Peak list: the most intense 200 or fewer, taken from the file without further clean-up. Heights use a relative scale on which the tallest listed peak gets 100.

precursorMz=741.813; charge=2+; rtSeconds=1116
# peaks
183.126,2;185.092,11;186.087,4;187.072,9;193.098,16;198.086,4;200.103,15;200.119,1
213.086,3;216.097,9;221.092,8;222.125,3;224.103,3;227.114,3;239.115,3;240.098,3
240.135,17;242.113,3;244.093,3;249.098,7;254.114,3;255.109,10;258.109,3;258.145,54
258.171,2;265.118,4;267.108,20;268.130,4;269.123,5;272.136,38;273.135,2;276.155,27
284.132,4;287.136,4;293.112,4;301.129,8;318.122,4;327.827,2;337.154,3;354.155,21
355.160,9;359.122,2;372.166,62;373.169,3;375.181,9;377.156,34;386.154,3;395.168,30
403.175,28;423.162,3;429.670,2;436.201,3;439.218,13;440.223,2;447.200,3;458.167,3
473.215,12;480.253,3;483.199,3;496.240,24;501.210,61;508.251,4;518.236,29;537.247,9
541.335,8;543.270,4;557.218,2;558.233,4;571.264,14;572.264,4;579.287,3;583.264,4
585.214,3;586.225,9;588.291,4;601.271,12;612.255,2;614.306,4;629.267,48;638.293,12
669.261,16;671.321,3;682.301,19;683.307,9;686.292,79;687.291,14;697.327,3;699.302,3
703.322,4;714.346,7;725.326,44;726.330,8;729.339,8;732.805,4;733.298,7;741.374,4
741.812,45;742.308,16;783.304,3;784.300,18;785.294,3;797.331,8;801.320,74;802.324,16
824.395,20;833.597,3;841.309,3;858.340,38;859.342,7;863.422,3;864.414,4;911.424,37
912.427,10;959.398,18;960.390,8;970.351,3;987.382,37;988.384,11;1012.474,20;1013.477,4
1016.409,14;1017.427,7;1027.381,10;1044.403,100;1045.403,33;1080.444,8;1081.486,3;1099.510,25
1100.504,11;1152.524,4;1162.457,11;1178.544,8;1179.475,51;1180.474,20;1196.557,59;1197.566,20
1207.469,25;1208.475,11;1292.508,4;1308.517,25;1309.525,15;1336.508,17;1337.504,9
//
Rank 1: RDMPADDGEGYEK (almost certain)
PTMs: none | Theoretical neutral mass: 1481.6093 Da | Bonds covered: 10 of 12 | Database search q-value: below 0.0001 | Source protein: Microtubule-associated protein (LMXM_05_0380, E9AKE4) | Organism: Leishmania mexicana | Measured neutral mass: 1481.611 Da | Order not fixed by the main ion series: R1-D2, P4-A5
Matched peaks:
ion	m/z
y2+	276.155
y3+	439.218
y4+	496.240
y6+	682.301
y7+	797.331
y10+	1080.444
b2+	272.136
b3+	403.175
b5+	571.264
b6+	686.292
b7+	801.320
b8+	858.340
b8++	429.670
b9+	987.382
b10+	1044.403
b11+	1207.469
b12+	1336.508
y2-H2O+	258.145
b2-NH3+	255.109
b4-NH3+	483.199
b6-NH3+	669.261
b7-H2O+	783.304
b7-NH3+	784.300
b8-NH3+	841.309
b9-NH3+	970.351
b10-NH3+	1027.381
a3+	375.181
a5+	543.270
a10+	1016.409
a11+	1179.475
a12+	1308.517
precursor-H2O++	732.805
precursor-NH3++	733.298
precursor++	741.812
int. AD	187.072
int. GY-CO	193.098
int. GY	221.092
int. GEG	244.093
int. YE-CO	265.118
int. YE	293.112
int. ADDG	359.122
int. PADDGE	585.214
y3+ 13C	440.223
y6+ 13C	683.307
b6+ 13C	687.291
precursor++ 13C	742.308
b7+ 13C	802.324
b8+ 13C	859.342
b9+ 13C	988.384
b10+ 13C	1045.403
a11+ 13C	1180.474
b11+ 13C	1208.475
a12+ 13C	1309.525
b12+ 13C	1337.504
Likely co-fragmented peptide: AGASPSTSVSTTTC(cam)R, 2+, precursor 741.85. Ions: b3+ 200.103, b4+ 287.136, y4+ 537.247, b7+ 572.264, y5+ 638.293, y6+ 725.326, y7+ 824.395, y8+ 911.424, y9+ 1012.474, y10+ 1099.510, y11+ 1196.557

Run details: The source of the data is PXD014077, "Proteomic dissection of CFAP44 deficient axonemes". Species sampled: Leishmania mexicana MHOM/GT/2001/U1103. Experimental condition: strain: MHOM/GT/2001/U1103 Cas9 T7; material: flagellar skeletons (axonemes) of promastigotes; genotype: parental (Cas9 T7); extract: detergent- and salt-insoluble flagellar skeleton fraction. Peptides were generated by digestion with trypsin. The mass spectrometer used was Q Exactive, with HCD as the fragmentation method.